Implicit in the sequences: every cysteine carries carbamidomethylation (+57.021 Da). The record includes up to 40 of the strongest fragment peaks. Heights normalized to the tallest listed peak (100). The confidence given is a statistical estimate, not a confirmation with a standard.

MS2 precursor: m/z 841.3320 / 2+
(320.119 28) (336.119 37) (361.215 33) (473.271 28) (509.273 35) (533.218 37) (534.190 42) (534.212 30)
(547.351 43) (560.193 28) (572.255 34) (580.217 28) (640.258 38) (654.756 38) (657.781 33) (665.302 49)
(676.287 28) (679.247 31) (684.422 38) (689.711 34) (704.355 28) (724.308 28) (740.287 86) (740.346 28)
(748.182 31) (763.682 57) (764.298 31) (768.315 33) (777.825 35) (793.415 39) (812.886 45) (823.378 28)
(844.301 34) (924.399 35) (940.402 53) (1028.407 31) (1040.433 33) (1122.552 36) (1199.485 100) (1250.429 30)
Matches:
1) DGFYGDSTVGSSSDCK | 90%
Mass error: -4.7 ppm
Intensity explained: 18%
Bond coverage: 4 of 15
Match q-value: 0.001
Measured neutral mass: 1680.649 Da
Fragment ions:
m/z 320.119: b3
m/z 740.287: y7
m/z 940.402: y9
m/z 1199.485: y12

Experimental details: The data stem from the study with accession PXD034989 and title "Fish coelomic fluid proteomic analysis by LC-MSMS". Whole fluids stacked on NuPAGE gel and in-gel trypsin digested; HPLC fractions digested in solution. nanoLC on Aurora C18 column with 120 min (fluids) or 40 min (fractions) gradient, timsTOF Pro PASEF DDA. Protease used: trypsin. Note that the instrument was timsTOF Pro.